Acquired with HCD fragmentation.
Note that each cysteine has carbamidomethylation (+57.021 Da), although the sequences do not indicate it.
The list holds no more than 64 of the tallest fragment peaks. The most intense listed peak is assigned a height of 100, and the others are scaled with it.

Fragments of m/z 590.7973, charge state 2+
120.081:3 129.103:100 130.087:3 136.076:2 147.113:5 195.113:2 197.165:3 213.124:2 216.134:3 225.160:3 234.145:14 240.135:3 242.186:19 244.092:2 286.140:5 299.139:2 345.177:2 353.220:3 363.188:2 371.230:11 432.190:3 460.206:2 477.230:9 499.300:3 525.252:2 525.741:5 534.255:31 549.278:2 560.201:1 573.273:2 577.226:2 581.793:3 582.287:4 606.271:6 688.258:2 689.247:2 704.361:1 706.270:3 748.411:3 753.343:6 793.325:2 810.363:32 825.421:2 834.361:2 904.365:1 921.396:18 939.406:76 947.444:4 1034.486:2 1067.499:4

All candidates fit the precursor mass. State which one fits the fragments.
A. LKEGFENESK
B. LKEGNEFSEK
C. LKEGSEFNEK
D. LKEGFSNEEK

Selected: A, LKEGFENESK.

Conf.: very high, 99%
Matched peaks: Imm-F 120.081, y1-H2O 129.103, y1-NH3 130.087, y1 147.113, y2-H2O 216.134, b2-NH3 225.160, y2 234.145, b2 242.186, EN internal 244.092, y3-H2O 345.177, b3-H2O 353.220, y3 363.188, b3 371.230, y4-NH3 460.206, y4 477.230, y9-H2O++ 525.252, y9-NH3++ 525.741, y9++ 534.255, prec-H2O++ 581.793, prec-NH3++ 582.287, y5 606.271, b6 704.361, y6 753.343, y7 810.363, y8-H2O 921.396, y8 939.406, b8 947.444, b9 1034.486, y9 1067.499